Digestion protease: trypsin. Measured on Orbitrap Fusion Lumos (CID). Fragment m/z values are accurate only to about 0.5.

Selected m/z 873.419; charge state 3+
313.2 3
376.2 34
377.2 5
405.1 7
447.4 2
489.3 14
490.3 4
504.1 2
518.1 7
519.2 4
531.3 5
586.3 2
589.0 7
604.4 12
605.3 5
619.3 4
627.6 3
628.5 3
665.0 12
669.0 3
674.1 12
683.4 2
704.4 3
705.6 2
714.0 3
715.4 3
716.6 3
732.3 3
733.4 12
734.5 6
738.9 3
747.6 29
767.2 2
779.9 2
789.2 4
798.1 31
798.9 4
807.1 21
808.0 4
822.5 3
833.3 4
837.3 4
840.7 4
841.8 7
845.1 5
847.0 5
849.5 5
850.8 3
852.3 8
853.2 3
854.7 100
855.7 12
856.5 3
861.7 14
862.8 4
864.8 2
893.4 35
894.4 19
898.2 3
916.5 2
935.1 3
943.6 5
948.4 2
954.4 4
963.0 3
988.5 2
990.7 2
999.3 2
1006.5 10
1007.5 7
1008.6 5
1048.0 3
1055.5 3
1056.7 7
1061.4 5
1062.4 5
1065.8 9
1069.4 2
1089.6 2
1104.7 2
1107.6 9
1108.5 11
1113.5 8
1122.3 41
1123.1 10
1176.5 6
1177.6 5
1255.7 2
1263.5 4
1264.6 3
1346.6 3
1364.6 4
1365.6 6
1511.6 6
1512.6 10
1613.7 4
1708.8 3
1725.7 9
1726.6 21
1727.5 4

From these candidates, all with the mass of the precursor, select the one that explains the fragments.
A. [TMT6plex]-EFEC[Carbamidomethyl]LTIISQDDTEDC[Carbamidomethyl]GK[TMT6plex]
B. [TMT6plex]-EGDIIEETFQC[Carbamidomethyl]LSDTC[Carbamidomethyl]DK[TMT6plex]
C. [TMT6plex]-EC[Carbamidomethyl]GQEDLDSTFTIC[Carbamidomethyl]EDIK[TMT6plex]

(C)

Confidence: 99%
Matched peaks:
mz,ion
376.2,y1+
489.3,y2+
604.4,y3+
733.4,y4+
893.4,y5+
1006.5,y6+
1107.6,y7+
704.4,b4+
833.3,b5+
948.4,b6+
1061.4,b7+
1176.5,b8+
1263.5,b9+
1364.6,b10+
1511.6,b11+
807.1,b12++
1725.7,b13+
1065.8,b16++
1122.3,b17++
715.4,y4-H2O+
988.5,y6-H2O+
1089.6,y7-H2O+
1346.6,b10-H2O+
798.1,b12-H2O++
1708.8,b13-NH3+
854.7,b13-H2O++
1113.5,b17-H2O++ or b17-NH3++
377.2,y1+ isotope
490.3,y2+ isotope
605.3,y3+ isotope
734.5,y4+ isotope
894.4,y5+ isotope
1007.5,y6+ isotope
1177.6,b8+ isotope
1264.6,b9+ isotope